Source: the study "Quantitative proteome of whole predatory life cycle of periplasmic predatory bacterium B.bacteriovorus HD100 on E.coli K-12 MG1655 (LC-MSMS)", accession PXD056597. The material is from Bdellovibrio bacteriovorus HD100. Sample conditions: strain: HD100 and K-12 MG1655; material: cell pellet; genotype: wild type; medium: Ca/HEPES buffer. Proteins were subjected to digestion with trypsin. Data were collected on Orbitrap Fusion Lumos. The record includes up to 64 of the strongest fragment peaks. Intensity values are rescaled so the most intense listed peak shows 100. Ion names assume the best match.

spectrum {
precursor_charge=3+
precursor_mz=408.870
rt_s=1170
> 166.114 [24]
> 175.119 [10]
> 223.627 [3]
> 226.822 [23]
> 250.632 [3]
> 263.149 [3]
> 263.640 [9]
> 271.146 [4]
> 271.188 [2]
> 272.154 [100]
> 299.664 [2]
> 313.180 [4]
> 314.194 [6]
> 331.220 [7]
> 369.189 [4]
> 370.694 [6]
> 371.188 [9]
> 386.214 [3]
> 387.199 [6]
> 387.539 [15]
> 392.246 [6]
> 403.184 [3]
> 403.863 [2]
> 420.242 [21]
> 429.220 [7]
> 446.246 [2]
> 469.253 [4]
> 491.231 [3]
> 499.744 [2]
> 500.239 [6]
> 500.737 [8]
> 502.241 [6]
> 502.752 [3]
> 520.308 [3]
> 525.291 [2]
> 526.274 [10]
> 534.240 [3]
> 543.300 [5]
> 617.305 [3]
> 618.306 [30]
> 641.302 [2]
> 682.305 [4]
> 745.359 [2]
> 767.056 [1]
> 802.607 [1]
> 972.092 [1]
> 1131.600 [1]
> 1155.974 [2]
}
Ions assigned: [(175.119, "y1"), (331.220, "y2"), (166.114, "y2++"), (446.246, "y3"), (223.627, "y3++"), (543.300, "y4"), (272.154, "y4++"), (403.184, "y6++"), (420.242, "b1"), (682.305, "b3"), (314.194, "y2-NH3"), (429.220, "y3-NH3"), (525.291, "y4-H2O"), (526.274, "y4-NH3"), (263.149, "y4-H2O++"), (263.640, "y4-NH3++"), (641.302, "y5-NH3"), (371.188, "y6-CH4SO++"), (618.306, "b3-CH4SO"), (392.246, "a1"), (387.539, "precursor-CH4SO+++"), (369.189, "internal PDR")]
Call: (tmtpro)-DM(ox)DPDRR [99%]
Modified residues: a TMTpro tag on the N-terminus and oxidation on M2; Calculated monoisotopic mass: 1223.5889 Da; Explained intensity: 73%; Bonds covered: 5 of 6; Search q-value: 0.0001; From protein: DNA-directed RNA polymerase subunit beta (rpoB, Q6MJ09); Neutral mass: 1223.588 Da